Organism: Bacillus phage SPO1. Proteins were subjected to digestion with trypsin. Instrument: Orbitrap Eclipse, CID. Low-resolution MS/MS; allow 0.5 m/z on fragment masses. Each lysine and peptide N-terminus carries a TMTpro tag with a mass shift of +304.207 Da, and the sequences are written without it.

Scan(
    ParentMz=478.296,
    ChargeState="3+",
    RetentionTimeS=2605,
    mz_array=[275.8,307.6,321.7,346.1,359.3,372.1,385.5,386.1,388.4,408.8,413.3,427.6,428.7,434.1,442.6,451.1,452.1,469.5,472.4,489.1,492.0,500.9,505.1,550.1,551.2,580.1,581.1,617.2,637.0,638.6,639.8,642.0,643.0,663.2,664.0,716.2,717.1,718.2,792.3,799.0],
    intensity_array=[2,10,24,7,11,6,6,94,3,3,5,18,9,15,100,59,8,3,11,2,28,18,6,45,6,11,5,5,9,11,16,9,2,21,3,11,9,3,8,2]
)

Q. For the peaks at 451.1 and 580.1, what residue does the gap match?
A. The interval measures 129.0 and matches glutamate (E), residue mass 129.0.

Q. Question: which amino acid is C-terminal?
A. Lysine, written K.

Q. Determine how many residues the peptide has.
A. Number of residues: 7.

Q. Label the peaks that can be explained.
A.
451.1 y1+ +K
580.1 y2+ +E
359.3 y3++ +H
408.8 y4++ +V
489.1 b2+ +AI
617.2 b3+ +Q
716.2 b4+ +V
427.6 b5++ +H
492.0 b6++ +E
434.1 y1-NH3+
452.1 y1+ isotope
581.1 y2+ isotope

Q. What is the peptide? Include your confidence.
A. AIQVHEK, probability 90%